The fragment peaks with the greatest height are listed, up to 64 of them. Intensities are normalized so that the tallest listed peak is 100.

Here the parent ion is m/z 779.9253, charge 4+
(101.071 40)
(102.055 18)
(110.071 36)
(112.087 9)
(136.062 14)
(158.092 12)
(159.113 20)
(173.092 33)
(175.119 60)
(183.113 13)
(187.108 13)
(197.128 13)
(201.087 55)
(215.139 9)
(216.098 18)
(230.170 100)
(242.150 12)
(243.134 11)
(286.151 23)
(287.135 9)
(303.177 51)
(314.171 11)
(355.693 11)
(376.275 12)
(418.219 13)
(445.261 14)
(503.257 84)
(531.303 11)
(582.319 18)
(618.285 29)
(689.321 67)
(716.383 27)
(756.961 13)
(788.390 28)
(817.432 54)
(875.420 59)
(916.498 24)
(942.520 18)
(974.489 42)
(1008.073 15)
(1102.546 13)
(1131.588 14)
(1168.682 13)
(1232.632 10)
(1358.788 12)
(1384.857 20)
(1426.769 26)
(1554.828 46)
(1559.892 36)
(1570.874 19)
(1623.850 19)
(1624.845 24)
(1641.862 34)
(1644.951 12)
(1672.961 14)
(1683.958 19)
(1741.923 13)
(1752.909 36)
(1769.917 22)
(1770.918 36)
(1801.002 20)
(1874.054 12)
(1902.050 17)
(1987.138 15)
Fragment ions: 175.119: y1, 303.177: y2, 503.257: y4, 618.285: y5, 689.321: y6, 788.390: y7, 875.420: y8, 974.489: y9, 1102.546: y10, 201.087: b2, 314.171: b3, 1384.857: b8, 756.961: b9^2+, 1801.002: b11, 1902.050: b12, 1008.073: b13^2+, 158.092: y1-17, 286.151: y2-17, 942.520: b12-18^2+, 173.092: a2, 1874.054: a12, 159.113: int(VS-28), 187.108: int(VS), 197.128: int(TL-18), 215.139: int(TL), 242.150: int(LQ), 243.134: int(EI), 101.071: Q immonium, 102.055: E immonium, 112.087: R-17 immonium, 230.170: whole tag
Plausible peptides:
1) AEIENIK(tmt)K(tmt)QC(cam)QTLQVSVADAEQR (99%)
PTMs: a TMT 6/10/11-plex tag on K7, a TMT 6/10/11-plex tag on K8 and carbamidomethylation on C10
Monoisotopic mass: 3115.6701 Da
Intensity explained: 57%
Cleavages seen: 15 of 22
Source protein: Keratin, type II cytoskeletal 4 (KRT4, P19013)
Position in protein: 367-389
Taxon: Homo sapiens

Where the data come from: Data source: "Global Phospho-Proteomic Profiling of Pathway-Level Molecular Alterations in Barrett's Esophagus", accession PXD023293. Taxon: Homo sapiens. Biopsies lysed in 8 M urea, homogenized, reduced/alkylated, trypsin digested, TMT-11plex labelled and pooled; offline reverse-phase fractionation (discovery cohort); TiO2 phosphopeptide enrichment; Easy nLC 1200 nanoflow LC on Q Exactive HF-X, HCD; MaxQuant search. The sample: material: esophageal biopsy; multiplexed: Barrett's esophagus, paired adjacent normal and non-Barrett's control biopsies. Digested with trypsin. Instrument: Q Exactive HF-X. These are deconvoluted peaks, so an ion of higher charge, the precursor included, can appear at its 1+ m/z.